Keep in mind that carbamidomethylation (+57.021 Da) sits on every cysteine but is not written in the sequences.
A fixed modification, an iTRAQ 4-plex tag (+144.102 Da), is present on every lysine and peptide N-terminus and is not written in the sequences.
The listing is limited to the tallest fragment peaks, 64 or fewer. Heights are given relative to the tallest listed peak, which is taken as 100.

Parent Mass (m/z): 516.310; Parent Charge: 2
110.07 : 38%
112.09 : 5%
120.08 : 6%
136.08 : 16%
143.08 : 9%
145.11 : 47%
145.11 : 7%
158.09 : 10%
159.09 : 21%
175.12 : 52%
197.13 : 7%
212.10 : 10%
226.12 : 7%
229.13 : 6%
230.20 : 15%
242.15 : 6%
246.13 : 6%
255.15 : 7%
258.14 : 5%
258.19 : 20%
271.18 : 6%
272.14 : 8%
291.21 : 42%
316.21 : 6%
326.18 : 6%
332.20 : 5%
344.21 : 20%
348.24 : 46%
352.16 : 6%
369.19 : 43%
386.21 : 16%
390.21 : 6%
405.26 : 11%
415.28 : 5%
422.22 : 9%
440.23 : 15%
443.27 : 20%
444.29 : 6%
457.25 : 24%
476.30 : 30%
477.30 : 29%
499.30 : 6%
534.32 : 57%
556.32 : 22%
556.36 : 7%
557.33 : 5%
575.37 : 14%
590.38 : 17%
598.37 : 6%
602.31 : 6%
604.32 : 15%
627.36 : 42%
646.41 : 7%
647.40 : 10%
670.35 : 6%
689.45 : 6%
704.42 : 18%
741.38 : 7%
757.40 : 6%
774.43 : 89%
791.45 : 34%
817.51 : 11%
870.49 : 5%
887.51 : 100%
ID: LFAVAPNR
Match confidence: high
Molecular formula: C45[13C]3H78N13[15N]O11
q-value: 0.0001
Protein: Collagen alpha-2(VI) chain (Col6a2, Q02788)
Location: 202-209
Taxon: Mus musculus
Measured neutral mass: 1030.605 Da
Residues whose order the peaks leave open: P6-N7
Annotated peaks:
112.09,imm(R-NH3)
120.08,imm(F)
145.11,tag ion
158.09,y(1)-NH3
175.12,y(1)
229.13,y(4)++
230.20,a(1)
242.15,internal-AVA
258.19,b(1)
272.14,y(2)-NH3
369.19,y(3)-NH3
386.21,y(3)
405.26,b(2)
440.23,y(4)-NH3
457.25,y(4)
476.30,b(3)
556.32,y(5)
575.37,b(4)
627.36,y(6)
646.41,b(5)
757.40,y(7)-NH3
774.43,y(7)

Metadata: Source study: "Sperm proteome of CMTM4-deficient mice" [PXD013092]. Origin (species): Mus musculus. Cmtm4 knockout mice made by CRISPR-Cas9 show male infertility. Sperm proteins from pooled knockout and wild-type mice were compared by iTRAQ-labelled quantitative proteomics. Pooled sperm proteins reduced with DTT, alkylated with iodoacetamide, trypsin digested overnight, iTRAQ labelled; analysed on a Q Exactive. Conditions of this sample: material: sperm; itraq mix: Cmtm4 knockout and wild type. Digestion of the proteins employed trypsin. The measurements were made on Q Exactive.